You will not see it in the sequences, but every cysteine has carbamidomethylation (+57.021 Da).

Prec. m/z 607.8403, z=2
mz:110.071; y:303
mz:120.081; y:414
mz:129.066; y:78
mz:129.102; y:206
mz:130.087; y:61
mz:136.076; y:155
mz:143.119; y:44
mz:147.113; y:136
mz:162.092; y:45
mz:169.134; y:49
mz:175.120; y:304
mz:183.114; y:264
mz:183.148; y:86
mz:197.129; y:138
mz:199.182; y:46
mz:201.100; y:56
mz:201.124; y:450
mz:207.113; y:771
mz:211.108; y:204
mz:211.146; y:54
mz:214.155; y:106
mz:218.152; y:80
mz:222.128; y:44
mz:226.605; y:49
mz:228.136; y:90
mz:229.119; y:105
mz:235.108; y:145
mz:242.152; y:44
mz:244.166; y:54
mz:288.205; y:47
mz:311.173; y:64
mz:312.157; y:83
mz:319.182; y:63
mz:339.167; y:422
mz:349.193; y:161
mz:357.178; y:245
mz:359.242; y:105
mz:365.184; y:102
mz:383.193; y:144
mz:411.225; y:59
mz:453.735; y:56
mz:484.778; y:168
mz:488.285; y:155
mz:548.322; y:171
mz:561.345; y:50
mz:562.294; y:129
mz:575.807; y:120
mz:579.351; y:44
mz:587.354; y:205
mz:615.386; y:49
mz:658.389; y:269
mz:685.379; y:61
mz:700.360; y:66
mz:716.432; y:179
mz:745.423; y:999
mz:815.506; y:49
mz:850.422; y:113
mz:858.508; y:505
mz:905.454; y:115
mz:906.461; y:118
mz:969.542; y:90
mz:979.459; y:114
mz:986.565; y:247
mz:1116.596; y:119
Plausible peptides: {"EVQISAVEAIR": 0.99}
Mods: none
Molecular formula: C52H91N15O18
Calculated mass: 1213.6667 Da
Error: -0.5 ppm
Matched intensity: 46%
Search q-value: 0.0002
Peak identities: 175.120 -> y1 | 288.205 -> y2 | 359.242 -> y3 | 488.285 -> y4 | 587.354 -> y5 | 658.389 -> y6 | 745.423 -> y7 | 858.508 -> y8 | 986.565 -> y9 | 229.119 -> b2 | 357.178 -> b3 | 969.542 -> y9-NH3 | 484.778 -> y9-H2O^2+ | 211.108 -> b2-H2O | 339.167 -> b3-H2O | 201.124 -> a2 | 214.155 -> int. QI-CO | 228.136 -> int. VQ | 242.152 -> int. QI

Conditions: Taxonomy: Arabidopsis thaliana. Conditions of this sample: strain: Col-0; genotype: wild type; treatment: 15N metabolic labelling. Protein digestion was performed with trypsin. Measured on Orbitrap Exploris 240 (HCD).